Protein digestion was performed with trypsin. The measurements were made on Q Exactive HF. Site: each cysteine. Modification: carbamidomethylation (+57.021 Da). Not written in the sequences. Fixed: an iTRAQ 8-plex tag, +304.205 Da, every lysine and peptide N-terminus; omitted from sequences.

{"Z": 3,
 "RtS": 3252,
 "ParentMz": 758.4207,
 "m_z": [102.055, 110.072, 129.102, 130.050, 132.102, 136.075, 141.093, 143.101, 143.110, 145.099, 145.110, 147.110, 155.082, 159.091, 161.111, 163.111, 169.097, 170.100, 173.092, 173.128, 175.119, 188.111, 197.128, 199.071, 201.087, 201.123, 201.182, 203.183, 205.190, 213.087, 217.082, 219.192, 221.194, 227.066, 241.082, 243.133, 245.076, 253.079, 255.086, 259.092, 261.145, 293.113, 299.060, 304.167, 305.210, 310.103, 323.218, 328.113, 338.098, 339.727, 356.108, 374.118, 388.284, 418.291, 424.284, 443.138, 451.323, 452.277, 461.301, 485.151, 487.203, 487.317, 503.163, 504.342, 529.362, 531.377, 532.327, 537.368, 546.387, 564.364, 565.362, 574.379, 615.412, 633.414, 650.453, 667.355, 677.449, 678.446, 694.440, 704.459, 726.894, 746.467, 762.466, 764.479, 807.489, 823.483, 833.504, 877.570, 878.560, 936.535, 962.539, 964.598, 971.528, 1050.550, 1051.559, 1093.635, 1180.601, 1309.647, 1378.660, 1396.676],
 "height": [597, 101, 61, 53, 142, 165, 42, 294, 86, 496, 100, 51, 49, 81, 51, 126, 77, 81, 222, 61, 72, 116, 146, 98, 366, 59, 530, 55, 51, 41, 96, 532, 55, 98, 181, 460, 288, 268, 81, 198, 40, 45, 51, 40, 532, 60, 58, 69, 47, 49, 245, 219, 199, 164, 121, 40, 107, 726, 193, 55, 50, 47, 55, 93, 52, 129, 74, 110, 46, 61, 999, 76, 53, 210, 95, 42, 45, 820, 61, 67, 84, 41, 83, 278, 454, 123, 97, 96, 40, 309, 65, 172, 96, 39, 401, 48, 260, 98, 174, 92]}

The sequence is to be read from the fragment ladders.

Precursor: m/z 758.4207; charge: 3+; neutral mass: 2272.240 Da.

y ladder as read from the C-terminus, with water plus a proton (19.018) as the base:
y1 132.102: +113.084 = L/I
y2 261.145: +129.043 = E
y4 764.479: +503.334 = perhaps A + K(+304.21) (order unknown)
y5 877.570: +113.091 = L/I
y6 964.598: +87.028 = S
y7 1093.635: +129.037 = E
From the end of the y ladder to the whole peptide (MH+): 1179.61 = an unassigned stretch

b series from the N-terminal end, starting value H+ (1.007):
b1 452.277: +451.270 = F with the terminal +304.21
b2 565.362: +113.085 = L/I
b3 678.446: +113.084 = L/I
b4 807.489: +129.043 = E
b5 936.535: +129.046 = E
b6 1051.559: +115.024 = D
b7 1180.601: +129.042 = E
b8 1309.647: +129.046 = E
b9 1396.676: +87.029 = S

From these steps alone: FLLEEDEESL[503.334]EL. Mass does not tell L from I, so L stands for either.

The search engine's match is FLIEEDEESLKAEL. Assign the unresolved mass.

K[iTRAQ8plex]A accounts for the 503.334 gap (calc. 503.337).
The whole peptide comes to 2272.230 Da, against 2272.240 measured.

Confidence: 0.99
Matched peaks: immonium E 102.06, y(1) 132.10, y(2)-H2O 243.13, y(2) 261.15, cleaved tag 305.21, internal EED-H2O 356.11, internal EED 374.12, a(1) 424.28, b(1) 452.28, internal IEED 487.20, internal EEDE 503.16, a(2) 537.37, b(2) 565.36, a(3) 650.45, b(3) 678.45, internal SLKA 704.46, y(4)-H2O 746.47, internal ESLK 762.47, y(4) 764.48, b(4) 807.49, y(5) 877.57, b(5) 936.54, b(11)-H2O 2+ 962.54, y(6) 964.60, b(11) 2+ 971.53, b(6) 1051.56, y(7) 1093.64, b(7) 1180.60, b(8) 1309.65, b(9)-H2O 1378.66, b(9) 1396.68